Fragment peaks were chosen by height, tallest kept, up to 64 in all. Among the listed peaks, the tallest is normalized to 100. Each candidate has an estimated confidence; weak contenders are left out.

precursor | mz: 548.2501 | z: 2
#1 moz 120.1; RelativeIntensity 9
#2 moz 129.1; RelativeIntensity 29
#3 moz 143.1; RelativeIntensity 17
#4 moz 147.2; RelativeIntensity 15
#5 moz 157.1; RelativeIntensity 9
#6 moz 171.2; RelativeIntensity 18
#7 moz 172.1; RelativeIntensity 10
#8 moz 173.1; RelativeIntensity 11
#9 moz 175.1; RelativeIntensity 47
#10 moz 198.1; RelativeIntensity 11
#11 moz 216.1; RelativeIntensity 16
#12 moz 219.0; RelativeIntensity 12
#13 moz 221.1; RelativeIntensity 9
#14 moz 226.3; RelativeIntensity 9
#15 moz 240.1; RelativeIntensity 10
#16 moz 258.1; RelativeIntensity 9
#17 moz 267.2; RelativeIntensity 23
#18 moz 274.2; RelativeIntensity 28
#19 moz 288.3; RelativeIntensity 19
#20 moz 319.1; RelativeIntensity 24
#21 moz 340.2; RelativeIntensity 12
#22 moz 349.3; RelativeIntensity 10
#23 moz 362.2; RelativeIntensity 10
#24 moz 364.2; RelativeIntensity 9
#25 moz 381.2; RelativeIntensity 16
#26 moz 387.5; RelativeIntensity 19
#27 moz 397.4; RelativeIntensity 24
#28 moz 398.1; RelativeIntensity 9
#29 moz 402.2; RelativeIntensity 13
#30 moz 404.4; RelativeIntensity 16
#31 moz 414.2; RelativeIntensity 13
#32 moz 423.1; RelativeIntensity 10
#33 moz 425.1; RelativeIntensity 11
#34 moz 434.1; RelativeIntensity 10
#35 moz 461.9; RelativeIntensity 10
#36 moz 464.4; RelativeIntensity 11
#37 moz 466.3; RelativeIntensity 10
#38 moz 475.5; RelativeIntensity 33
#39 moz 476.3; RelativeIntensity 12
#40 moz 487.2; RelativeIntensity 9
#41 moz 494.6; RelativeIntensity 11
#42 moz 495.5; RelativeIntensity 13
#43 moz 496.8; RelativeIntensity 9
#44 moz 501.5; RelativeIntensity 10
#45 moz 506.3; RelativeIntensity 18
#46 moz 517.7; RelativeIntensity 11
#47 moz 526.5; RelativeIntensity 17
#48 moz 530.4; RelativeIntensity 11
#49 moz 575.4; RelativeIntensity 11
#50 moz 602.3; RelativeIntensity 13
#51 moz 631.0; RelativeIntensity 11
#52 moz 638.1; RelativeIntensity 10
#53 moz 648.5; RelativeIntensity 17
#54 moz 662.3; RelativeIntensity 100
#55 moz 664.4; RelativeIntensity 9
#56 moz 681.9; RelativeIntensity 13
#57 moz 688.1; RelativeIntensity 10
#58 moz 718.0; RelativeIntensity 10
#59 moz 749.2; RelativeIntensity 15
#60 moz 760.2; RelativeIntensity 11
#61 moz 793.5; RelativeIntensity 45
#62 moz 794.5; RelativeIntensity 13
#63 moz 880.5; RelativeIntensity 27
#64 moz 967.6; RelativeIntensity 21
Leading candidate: GASSMDC(cam)LVR (very strong, 99%)
Formula: C42H74N14O16S2 | Matched intensity: 41% | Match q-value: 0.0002 | Observed mass: 1094.486 Da | Stretches of unproven order: G1-A2, D6-C7
Ions assigned: 129.1: b_2 | 175.1: y_1 | 198.1: b_3-18 | 216.1: b_3 | 274.2: y_2 | 387.5: y_3 | 397.4: y_6(2+) | 434.1: b_5 | 475.5: y_8-18(2+) | 662.3: y_5 | 793.5: y_6 | 794.5: y_6 isotope | 880.5: y_7 | 967.6: y_8

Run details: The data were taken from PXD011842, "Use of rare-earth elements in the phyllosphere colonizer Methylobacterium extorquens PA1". The sample analysed here came from Methylorubrum extorquens PA1. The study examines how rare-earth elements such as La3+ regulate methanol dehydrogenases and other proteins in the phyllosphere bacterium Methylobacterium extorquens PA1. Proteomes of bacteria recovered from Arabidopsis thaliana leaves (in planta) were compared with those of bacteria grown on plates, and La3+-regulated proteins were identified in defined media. The sample: strain: PA1; material: bacterial cells. Digestion: trypsin. The peptide ions were fragmented by HCD; the mass spectrometer was Orbitrap Fusion. The fragment scans are low resolution (about ±0.5 m/z).